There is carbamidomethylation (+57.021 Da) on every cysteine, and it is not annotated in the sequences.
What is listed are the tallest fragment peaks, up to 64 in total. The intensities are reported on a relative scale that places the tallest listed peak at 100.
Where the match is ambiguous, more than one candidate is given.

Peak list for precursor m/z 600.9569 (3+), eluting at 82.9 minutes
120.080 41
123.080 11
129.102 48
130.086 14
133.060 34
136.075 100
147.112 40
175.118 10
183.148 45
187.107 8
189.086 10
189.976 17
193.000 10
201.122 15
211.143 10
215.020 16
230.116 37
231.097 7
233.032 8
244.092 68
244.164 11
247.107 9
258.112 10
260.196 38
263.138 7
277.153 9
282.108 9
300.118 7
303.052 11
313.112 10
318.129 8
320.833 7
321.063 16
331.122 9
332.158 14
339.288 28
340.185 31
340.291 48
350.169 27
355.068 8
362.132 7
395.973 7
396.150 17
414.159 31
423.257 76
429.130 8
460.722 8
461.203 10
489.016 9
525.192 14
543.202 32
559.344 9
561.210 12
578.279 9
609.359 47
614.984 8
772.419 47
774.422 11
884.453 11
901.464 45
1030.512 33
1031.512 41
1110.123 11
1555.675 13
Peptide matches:
#1 DQSTEPLEEYSVYLK [99%]
Formula: C80H121N17O30 | Calculated mass: 1799.8465 Da | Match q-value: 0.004 | Protein: Dolichyl-diphosphooligosaccharide--protein glycosyltransferase subunit WBP1 (WBP1, P33767) | Residues: 31-45 | Organism: Saccharomyces cerevisiae | Neutral mass: 1799.849 Da | Specificity: one end was not made by the enzyme | Residues whose order the peaks leave open: D1-Q2, T4-E5, P6-L7, S11-V12
What each peak is: 129.102 (y1-H2O+); 130.086 (y1-NH3+); 136.075 (imm. Y); 147.112 (y1+); 183.148 (internal-PL-CO); 187.107 (internal-SV); 189.086 (internal-ST); 211.143 (internal-PL); 231.097 (internal-TE); 244.092 (b2+); 260.196 (y2+); 263.138 (internal-VY); 277.153 (internal-YL); 300.118 (internal-STE-H2O); 313.112 (b3-H2O+); 318.129 (internal-STE); 331.122 (b3+); 332.158 (internal-YSV-H2O); 340.185 (internal-EPL); 350.169 (internal-YSV); 414.159 (b4-H2O+); 423.257 (y3+); 543.202 (b5-H2O+); 561.210 (b5+); 609.359 (y5+); 772.419 (y6+); 901.464 (y7+); 1030.512 (y8+); 1031.512 (y8+ iso1)

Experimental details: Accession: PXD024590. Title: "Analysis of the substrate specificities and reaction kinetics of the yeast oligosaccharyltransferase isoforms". Sample species: Saccharomyces cerevisiae. The sample: strain: BY4742 derivative; material: purified oligosaccharyltransferase complex; genotype: OST3 complex only (ost6 deletion, OST3 overexpression, OST4-1D4 tag); extract: tryptic peptides, EndoH deglycosylated. The protein sample was treated with trypsin for digestion. The spectra come from Q Exactive, and fragmentation was by HCD.